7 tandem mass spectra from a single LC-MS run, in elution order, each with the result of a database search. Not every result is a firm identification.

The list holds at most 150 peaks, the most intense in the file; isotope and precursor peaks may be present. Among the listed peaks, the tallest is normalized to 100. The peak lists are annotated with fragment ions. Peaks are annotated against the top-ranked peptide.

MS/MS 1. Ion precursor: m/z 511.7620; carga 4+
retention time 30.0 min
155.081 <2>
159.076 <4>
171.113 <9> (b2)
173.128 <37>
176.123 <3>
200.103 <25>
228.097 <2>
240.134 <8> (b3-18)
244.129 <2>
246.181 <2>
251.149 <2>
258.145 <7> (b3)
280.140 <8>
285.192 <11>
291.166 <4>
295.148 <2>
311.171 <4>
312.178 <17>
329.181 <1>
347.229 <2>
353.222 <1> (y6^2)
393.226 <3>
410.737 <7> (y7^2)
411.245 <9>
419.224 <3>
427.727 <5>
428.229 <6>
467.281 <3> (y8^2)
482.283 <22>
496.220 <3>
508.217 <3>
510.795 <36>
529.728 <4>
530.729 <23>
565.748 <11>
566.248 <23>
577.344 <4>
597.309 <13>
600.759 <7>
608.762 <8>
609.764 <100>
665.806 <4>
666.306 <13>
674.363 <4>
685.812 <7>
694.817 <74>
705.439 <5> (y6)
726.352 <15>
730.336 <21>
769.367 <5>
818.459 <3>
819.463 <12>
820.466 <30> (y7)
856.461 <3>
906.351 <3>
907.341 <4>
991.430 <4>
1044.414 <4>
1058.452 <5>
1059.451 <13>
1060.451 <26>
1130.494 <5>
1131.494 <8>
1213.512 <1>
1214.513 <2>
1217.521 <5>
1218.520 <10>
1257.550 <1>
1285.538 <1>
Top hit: GLSYDSVM[+15.9949]ELLDFQLLGK, probability 45%

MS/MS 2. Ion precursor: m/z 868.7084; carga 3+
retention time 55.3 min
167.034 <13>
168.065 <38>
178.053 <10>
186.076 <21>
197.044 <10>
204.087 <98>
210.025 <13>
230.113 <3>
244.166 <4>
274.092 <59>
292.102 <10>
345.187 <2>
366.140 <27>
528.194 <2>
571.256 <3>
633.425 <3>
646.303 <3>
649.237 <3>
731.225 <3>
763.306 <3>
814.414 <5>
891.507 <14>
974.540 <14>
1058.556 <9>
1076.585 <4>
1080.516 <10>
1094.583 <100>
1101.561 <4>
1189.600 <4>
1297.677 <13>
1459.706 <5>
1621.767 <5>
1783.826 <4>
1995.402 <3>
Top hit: none found

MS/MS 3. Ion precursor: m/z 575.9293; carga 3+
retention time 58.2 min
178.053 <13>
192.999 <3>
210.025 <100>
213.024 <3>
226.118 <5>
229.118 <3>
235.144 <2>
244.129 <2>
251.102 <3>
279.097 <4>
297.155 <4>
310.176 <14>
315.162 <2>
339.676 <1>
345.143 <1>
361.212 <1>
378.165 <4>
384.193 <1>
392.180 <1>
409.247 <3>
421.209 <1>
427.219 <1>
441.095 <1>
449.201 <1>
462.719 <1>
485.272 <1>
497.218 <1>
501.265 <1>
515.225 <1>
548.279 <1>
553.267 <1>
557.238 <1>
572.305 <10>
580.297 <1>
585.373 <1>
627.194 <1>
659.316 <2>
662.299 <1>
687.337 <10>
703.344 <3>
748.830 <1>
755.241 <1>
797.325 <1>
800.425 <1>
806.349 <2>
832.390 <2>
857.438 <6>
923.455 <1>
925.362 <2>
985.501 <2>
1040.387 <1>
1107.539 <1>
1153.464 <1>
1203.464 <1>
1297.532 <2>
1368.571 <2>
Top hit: unknown

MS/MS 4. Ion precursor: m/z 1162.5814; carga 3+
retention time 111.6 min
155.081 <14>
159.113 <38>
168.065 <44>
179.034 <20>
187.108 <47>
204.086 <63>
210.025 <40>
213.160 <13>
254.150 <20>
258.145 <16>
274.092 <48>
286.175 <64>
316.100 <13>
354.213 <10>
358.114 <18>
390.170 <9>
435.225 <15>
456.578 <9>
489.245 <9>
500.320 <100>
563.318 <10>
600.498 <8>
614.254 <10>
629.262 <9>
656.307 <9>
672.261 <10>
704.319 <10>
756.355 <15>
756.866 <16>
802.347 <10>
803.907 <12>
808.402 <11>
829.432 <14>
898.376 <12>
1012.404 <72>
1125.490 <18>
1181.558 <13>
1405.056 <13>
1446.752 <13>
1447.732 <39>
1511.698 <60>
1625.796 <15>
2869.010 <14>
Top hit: unidentified

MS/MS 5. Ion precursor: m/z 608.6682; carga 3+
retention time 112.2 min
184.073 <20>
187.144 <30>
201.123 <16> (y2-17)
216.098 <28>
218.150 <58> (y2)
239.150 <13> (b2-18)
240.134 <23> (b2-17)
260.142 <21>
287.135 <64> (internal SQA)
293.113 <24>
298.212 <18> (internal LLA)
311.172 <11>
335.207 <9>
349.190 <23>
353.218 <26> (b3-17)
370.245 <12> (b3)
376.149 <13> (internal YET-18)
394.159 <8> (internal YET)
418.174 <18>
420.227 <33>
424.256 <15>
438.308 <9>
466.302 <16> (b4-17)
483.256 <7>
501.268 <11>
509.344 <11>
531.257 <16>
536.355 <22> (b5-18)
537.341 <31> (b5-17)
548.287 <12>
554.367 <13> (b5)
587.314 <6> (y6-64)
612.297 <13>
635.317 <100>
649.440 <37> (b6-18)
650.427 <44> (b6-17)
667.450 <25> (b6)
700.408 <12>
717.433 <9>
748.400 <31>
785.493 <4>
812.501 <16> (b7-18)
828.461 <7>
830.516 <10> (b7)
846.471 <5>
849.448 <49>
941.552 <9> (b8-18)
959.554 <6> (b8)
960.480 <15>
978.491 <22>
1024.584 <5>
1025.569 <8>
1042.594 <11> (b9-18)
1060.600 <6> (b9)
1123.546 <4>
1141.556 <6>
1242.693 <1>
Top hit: QKLLALYETISQAM[+15.9949]KA, probability 90%
Bonds covered: 7 of 15
Order not fixed by the main ion series: Q1-L3, L4-A5, I10-M14, K15-A16

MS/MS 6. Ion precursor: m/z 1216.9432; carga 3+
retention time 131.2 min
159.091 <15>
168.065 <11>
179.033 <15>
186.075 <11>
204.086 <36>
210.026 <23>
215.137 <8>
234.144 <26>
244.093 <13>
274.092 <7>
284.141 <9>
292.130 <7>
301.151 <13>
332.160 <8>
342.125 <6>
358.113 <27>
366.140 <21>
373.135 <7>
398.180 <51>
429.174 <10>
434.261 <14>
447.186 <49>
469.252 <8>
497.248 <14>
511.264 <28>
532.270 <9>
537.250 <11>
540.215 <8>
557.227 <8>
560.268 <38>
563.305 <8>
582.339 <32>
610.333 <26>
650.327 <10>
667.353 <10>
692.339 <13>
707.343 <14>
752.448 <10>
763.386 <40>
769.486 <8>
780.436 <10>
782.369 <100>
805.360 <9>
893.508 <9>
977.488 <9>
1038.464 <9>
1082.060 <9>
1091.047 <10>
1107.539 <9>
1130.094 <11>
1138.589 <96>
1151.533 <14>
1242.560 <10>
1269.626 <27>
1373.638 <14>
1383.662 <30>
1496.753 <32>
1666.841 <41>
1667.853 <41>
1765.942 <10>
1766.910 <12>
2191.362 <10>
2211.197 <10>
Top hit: no peptide assigned

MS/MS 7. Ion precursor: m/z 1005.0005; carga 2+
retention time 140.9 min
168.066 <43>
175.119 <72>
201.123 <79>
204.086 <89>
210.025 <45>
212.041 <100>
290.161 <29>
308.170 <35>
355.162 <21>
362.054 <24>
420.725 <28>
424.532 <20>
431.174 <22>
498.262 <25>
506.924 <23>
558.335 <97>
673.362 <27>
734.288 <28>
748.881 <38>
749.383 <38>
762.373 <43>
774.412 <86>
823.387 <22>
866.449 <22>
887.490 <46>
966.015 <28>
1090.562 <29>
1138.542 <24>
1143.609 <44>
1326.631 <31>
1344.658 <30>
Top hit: no reliable match

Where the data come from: The sample was obtained from Salmo salar. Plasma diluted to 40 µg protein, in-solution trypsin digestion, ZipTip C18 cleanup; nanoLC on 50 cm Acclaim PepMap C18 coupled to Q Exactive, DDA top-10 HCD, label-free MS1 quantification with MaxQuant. Experimental condition: material: blood plasma. Enzyme used for proteolysis: trypsin. Spectra were acquired on Q Exactive.